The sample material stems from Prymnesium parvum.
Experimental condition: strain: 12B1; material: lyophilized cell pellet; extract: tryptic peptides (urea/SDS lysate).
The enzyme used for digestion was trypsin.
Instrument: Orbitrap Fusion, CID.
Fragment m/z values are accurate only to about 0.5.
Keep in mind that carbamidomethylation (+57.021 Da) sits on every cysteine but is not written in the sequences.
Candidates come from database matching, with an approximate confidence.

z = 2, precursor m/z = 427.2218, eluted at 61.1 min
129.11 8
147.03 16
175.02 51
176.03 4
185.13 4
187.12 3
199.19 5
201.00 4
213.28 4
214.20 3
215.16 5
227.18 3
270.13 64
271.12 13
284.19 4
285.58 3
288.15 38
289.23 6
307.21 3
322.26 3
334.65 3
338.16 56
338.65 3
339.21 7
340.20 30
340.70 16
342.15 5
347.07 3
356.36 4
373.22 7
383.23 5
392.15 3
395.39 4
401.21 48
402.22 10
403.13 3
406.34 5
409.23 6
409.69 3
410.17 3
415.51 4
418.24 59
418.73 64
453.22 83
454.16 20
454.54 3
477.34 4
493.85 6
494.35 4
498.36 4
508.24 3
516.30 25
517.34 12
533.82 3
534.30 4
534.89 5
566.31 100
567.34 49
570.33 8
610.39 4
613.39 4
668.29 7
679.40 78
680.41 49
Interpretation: SSLLDYR
Conf.: 99%
Next best: none close
Modifications: none
Bonds covered: 4 of 6
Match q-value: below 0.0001
Protein: Uncharacterized protein (AB1Y20_012976, A0AB34IJX0)
Position in protein: 235-241
Stretches of unproven order: Y6-R7
Peak annotations: y2 = 338.16; y3 = 453.22; y4 = 566.31; y5 = 679.40; y5^2 = 340.20; b3 = 288.15; b4 = 401.21; b5 = 516.30; b3-18 = 270.13; b4-18 = 383.23; a2 = 147.03; b2 or y1 = 175.02; p-18^2 = 418.24; b4 isotope = 402.22; y3 isotope = 454.16; b5 isotope = 517.34; y4 isotope = 567.34